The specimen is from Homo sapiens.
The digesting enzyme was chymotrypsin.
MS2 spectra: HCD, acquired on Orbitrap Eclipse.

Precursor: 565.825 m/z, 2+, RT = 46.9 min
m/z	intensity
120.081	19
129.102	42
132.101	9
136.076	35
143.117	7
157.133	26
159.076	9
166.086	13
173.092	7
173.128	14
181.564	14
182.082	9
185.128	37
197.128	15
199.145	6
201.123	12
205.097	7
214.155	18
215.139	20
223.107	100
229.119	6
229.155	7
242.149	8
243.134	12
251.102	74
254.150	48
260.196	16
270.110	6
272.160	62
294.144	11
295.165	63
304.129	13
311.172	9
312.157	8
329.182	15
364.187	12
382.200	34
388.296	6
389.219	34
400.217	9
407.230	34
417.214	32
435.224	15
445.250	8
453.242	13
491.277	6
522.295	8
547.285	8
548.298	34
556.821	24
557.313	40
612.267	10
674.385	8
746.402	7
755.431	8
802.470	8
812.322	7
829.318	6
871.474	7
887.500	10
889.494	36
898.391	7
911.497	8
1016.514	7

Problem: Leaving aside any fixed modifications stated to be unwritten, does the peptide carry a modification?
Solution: Negative.

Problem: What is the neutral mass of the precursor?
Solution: Neutral mass: 1129.635 Da; formula: (m/z − 1.00728) × 2.

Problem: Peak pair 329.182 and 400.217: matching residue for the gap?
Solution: Subtraction gives 71.035, which matches the residue mass of alanine (A) (71.037).

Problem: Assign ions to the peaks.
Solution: 132.101 (y1) | 214.155 (a2) | 242.149 (b2) | 260.196 (y2) | 311.172 (b3-H2O) | 312.157 (b3-NH3) | 329.182 (b3) | 388.296 (y3) | 400.217 (b4) | 445.250 (y8++) | 556.821 (precursor-H2O++) | 557.313 (precursor-NH3++) | 612.267 (b6-H2O) | 802.470 (y7) | 889.494 (y8)

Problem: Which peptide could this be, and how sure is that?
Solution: QLSADDLKKL (confidence 0.99)

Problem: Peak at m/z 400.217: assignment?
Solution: The peak at m/z 400.217 is assigned to b4, which represents the first 4 residues (QLSA), charge 1+.

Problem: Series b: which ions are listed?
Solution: b2, b3 and b4.

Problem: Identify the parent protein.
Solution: 2',3'-cyclic-nucleotide 3'-phosphodiesterase (CNP, P09543), residues 168 to 177.

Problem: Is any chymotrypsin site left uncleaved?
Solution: Yes, 2: after L2 and L7.